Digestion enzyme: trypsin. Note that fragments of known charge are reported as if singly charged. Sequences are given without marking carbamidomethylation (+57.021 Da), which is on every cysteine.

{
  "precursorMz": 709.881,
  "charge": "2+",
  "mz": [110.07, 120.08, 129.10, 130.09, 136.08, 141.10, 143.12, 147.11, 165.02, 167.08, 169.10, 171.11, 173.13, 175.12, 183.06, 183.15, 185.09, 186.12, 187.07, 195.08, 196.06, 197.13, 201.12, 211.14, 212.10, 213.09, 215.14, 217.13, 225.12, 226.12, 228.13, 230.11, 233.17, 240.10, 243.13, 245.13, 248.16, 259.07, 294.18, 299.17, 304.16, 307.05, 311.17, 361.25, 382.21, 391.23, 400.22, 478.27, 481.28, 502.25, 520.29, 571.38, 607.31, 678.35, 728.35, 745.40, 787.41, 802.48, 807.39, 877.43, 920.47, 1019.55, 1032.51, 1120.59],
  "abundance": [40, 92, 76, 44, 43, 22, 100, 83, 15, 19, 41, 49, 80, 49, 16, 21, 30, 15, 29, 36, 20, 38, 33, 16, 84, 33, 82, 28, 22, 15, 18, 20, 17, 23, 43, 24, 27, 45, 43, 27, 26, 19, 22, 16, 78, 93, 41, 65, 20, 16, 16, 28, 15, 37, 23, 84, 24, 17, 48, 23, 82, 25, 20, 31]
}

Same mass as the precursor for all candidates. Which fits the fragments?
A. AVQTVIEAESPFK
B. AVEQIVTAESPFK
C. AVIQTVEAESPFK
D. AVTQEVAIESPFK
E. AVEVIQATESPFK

AVQTVIEAESPFK, candidate A.

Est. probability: 99%
Assignments:
F immonium	120.08
y_1-H2O	129.10
y_1-NH3	130.09
a_2	143.12
y_1	147.11
internal SP-H2O	167.08
b_2	171.11
internal TV-CO	173.13
internal SP	185.09
internal TV	201.12
internal QT-H2O	212.10
internal IE-CO	215.14
internal PF-CO	217.13
internal IE-H2O	225.12
internal VQ	228.13
internal QT	230.11
internal IE	243.13
internal PF	245.13
y_2	294.18
b_3	299.17
b_4-H2O	382.21
y_3	391.23
b_4	400.22
y_4	478.27
b_5-H2O	481.28
y_5	607.31
y_6	678.35
y_7	807.39
y_8	920.47
y_9	1019.55
y_10	1120.59